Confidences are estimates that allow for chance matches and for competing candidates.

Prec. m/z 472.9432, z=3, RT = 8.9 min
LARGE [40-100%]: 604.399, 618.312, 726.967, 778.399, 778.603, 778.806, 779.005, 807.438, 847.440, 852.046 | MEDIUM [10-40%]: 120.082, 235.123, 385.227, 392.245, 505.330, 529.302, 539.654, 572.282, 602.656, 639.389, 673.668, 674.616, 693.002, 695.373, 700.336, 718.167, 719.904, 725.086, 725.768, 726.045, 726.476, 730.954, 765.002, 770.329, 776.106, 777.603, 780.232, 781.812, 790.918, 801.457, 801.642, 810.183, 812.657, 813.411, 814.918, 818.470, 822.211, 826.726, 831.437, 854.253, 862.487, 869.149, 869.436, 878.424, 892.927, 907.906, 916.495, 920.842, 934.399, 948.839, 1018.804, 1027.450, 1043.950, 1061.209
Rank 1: [TMTpro]-SIVLQSFYR (confidence 0.90)
Chemical formula: C60[13C]7H106N14[15N]2O17
Matched intensity: 9%
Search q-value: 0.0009
Source protein: Protein phosphatase 1L (PPM1L, Q5SGD2)
Labelled peaks: 604.399: b3+, 700.336: y5+, 392.245: b1+, 505.330: b2+, 572.282: y4+, 120.082: immonium F

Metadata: organism=Homo sapiens. Recorded for this sample: run type: fraction series; material: spinal cord tissue; extract: high-pH reversed-phase peptide fraction; fraction: 24. Protease: trypsin. The mass spectrometer used was Orbitrap Astral, with HCD as the fragmentation method.